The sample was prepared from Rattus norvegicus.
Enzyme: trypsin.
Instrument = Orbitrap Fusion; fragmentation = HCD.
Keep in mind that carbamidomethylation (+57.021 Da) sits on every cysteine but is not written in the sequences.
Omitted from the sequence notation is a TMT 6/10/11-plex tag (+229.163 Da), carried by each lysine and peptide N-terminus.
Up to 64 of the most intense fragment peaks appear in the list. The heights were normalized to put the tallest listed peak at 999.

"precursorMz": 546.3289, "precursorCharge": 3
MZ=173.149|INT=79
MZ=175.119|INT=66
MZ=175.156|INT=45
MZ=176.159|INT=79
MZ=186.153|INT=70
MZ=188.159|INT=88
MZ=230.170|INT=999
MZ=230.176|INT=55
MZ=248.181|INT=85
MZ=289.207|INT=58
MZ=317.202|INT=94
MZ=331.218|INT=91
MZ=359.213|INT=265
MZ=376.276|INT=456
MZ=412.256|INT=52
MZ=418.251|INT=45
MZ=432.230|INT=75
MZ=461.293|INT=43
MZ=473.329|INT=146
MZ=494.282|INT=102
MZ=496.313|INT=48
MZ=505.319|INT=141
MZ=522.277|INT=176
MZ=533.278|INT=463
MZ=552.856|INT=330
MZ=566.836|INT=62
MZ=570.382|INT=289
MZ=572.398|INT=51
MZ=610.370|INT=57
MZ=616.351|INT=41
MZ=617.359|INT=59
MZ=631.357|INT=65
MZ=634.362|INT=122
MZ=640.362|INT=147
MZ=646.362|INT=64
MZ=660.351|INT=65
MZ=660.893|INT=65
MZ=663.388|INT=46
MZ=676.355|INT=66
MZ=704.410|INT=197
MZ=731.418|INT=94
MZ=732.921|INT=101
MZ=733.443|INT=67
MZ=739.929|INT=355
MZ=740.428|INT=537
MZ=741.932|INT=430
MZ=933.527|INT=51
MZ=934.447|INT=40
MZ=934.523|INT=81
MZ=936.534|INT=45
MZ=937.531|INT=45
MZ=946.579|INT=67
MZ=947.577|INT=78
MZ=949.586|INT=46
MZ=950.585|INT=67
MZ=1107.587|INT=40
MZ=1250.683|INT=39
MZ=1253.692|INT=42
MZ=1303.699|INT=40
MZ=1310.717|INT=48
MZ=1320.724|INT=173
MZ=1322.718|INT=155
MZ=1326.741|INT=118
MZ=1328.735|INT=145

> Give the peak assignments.
230.17 cleaved tag; 533.28 b3; 376.28 y1; 552.86 y5++; 505.32 y2; 634.36 y3; 317.20 b1; 631.36 b7++; 660.89 y7++; 646.36 b4; 566.84 b6++; 289.21 a1; 610.37 y6++; 496.31 y4++; 418.25 b2; 616.35 y3-H2O

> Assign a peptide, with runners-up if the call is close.
STDLKEEK
Confidence: confident